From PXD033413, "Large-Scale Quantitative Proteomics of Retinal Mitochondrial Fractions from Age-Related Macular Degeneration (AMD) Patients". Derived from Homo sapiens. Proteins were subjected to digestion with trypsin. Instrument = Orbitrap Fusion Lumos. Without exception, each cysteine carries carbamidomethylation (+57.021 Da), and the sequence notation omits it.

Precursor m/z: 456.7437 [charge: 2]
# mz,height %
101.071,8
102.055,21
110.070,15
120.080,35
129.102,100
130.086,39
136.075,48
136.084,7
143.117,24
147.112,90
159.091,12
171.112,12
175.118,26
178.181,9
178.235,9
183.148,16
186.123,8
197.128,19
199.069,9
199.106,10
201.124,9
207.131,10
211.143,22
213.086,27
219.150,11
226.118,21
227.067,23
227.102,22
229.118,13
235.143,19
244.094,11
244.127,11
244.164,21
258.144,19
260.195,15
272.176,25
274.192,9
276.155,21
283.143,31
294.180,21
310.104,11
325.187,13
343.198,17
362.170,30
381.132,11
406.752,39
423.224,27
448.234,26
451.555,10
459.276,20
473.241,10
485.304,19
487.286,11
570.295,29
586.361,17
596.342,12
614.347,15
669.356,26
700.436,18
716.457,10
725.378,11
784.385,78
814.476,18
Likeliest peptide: KDVFFEK
Est. probability: 99%
Molecular formula: C44H65N9O12; Intensity explained: 47%; Backbone bonds with an ion: 6 of 6; Protein match: Guanine nucleotide-binding protein G(t) subunit alpha-1 (GNAT1, P11488); Protein positions: 267-273; Organism: Homo sapiens
Peak assignments:
129.10,y1-H2O
147.11,y1
784.39,y6
130.09,y1-NH3
120.08,imm. F
362.17,DVF internal
570.30,y4
423.22,y3
669.36,y5
448.23,precursor-NH3 2+
227.10,b2-NH3
102.06,imm. E
276.16,y2
226.12,b2-H2O
258.14,y2-H2O
343.20,b3
325.19,b3-H2O
244.13,b2
473.24,b4-NH3